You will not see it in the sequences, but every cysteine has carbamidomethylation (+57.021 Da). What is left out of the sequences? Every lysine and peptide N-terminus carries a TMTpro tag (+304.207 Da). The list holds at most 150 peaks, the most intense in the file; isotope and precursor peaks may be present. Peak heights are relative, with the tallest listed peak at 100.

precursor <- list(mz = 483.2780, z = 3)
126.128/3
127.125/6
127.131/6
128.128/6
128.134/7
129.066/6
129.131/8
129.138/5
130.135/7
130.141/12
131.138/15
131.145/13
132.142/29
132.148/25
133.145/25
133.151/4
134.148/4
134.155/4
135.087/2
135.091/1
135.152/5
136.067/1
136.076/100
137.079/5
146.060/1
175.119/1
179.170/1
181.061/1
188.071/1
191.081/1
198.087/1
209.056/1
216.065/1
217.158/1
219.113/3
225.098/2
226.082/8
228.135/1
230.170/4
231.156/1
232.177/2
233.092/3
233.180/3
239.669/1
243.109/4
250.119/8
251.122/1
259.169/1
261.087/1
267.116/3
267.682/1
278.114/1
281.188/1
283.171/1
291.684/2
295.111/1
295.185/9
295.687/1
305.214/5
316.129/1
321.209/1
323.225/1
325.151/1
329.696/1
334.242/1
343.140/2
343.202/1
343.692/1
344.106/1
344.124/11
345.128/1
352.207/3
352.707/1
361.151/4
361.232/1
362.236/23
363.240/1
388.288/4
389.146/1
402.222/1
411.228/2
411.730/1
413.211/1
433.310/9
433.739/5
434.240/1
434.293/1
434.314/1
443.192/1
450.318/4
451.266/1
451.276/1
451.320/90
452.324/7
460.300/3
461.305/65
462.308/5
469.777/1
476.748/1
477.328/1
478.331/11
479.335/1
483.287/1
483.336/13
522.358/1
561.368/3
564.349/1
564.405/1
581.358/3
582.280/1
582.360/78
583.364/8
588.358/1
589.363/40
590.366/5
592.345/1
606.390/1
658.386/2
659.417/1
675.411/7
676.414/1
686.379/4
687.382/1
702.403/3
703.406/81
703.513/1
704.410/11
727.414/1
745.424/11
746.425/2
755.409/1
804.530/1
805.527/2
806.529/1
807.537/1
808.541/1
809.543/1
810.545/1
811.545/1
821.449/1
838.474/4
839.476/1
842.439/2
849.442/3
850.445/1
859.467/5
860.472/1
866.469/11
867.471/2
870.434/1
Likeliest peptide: GVQNYMK
Assignment confidence: very high
PTMs: only the fixed ones; Precursor error: -2.0 ppm; Bonds covered: 6 of 6; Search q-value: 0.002; Protein match: Cullin-5 (Cul5, Q9D5V5); Organism: Mus musculus; Measured neutral mass: 1446.812 Da; Order taken from the database: none
What each peak is: 451.320 -> y(1), 582.360 -> y(2), 291.684 -> y(2)²⁺, 745.424 -> y(3), 859.467 -> y(4), 362.236 -> b(1), 461.305 -> b(2), 589.363 -> b(3), 703.406 -> b(4), 866.469 -> b(5), 434.293 -> y(1)-NH3, 564.349 -> y(2)-H2O, 283.171 -> y(2)-NH3²⁺, 727.414 -> y(3)-H2O, 842.439 -> y(4)-NH3, 686.379 -> b(4)-NH3, 849.442 -> b(5)-NH3, 334.242 -> a(1), 433.310 -> a(2), 561.368 -> a(3), 675.411 -> a(4), 838.474 -> a(5), 228.135 -> VQ internal, 243.109 -> QN internal, 250.119 -> NY-CO internal, 267.116 -> YM-CO internal, 278.114 -> NY internal, 295.111 -> YM internal, 136.076 -> immonium Y, 305.214 -> whole tag, 126.128 -> reporter ion, 127.125 -> reporter ion, 127.131 -> reporter ion, 128.128 -> reporter ion, 128.134 -> reporter ion, 129.131 -> reporter ion, 129.138 -> reporter ion, 130.135 -> reporter ion, 130.141 -> reporter ion, 131.138 -> reporter ion, 131.145 -> reporter ion, 132.142 -> reporter ion, 132.148 -> reporter ion, 133.145 -> reporter ion, 133.151 -> reporter ion, 134.148 -> reporter ion, 134.155 -> reporter ion, 135.152 -> reporter ion, 137.079 -> immonium Y 13C, 251.122 -> NY-CO internal 13C, 363.240 -> b(1) 13C, 452.324 -> y(1) 13C, 462.308 -> b(2) 13C, 583.364 -> y(2) 13C, 590.366 -> b(3) 13C, 676.414 -> a(4) 13C, 687.382 -> b(4)-NH3 13C, 704.410 -> b(4) 13C, 746.425 -> y(3) 13C, 839.476 -> a(5) 13C, 850.445 -> b(5)-NH3 13C, 860.472 -> y(4) 13C, 867.471 -> b(5) 13C

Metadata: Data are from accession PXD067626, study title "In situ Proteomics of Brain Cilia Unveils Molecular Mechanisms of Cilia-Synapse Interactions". The specimen is from Mus musculus. Proximity biotinylation with an Arl13b-TurboID knock-in mouse was used to map the proteome of primary cilia in brain and compare it with kidney cilia. Streptavidin-enriched biotinylated proteins from TurboID and control tissues were quantified by multiplexed TMTpro proteomics after high-pH fractionation. Sample conditions: extract: streptavidin-enriched biotinylated proteins; fraction: fraction 8. Digestion enzyme: trypsin. MS2 fragmentation method: HCD.